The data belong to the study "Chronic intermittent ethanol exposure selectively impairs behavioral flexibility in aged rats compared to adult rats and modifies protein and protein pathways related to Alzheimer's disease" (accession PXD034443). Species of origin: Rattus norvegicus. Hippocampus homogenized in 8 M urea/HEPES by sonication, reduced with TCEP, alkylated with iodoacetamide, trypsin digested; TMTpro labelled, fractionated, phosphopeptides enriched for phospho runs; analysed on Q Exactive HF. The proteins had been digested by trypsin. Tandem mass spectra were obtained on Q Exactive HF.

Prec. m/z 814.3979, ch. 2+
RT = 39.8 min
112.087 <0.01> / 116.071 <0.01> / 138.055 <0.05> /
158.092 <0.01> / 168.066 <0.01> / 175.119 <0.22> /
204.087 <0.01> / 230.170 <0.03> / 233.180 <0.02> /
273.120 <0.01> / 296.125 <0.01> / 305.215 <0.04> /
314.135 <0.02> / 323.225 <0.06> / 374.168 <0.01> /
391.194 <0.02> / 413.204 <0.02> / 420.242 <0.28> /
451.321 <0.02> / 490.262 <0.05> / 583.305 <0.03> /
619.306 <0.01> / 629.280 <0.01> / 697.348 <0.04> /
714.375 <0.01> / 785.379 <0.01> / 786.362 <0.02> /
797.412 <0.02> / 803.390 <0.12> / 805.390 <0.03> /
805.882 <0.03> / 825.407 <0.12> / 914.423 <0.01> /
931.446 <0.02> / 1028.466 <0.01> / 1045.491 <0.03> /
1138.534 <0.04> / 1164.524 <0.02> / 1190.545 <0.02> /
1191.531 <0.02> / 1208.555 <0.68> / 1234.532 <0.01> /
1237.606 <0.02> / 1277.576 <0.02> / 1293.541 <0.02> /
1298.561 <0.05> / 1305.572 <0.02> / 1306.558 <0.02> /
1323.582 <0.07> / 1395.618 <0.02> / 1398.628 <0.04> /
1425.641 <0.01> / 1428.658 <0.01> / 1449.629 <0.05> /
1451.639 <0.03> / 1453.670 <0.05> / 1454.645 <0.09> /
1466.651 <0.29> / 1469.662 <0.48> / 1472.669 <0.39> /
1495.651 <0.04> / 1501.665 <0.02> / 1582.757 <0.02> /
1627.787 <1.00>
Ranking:
#1 [TMTpro]-N[Deamidated]YNQPSEVTDR - 99%
Modified residues: a TMTpro tag on the N-terminus and deamidation on N1 | Monoisotopic mass: 1626.7810 Da | Precursor error: +0.1 ppm | Backbone bonds with an ion: 8 of 10 | Measured neutral mass: 1626.781 Da | Order not shown by the fragments: P5-S6, T9-D10
Matched peaks: 112.087 imm. R-NH3; 158.092 y1-NH3; 175.119 y1; 273.120 y2-NH3; 296.125 int PSE-H2O; 305.215 tag ion; 314.135 int PSE; 374.168 y3-NH3; 391.194 y3; 413.204 int PSEV; 420.242 b1; 490.262 y4; 583.305 b2; 619.306 y5; 629.280 int PSEVTD; 697.348 b3; 785.379 y7-H2O; 786.362 y7-NH3; 797.412 a4; 803.390 y7; 805.390 prec-H2O++; 805.882 prec-NH3++; 825.407 b4; 914.423 y8-NH3; 931.446 y8; 1028.466 y9-NH3; 1045.491 y9; 1138.534 b7; 1190.545 y10-H2O; 1191.531 y10-NH3; 1208.555 y10; 1237.606 b8; 1453.670 b10; 1627.787 prec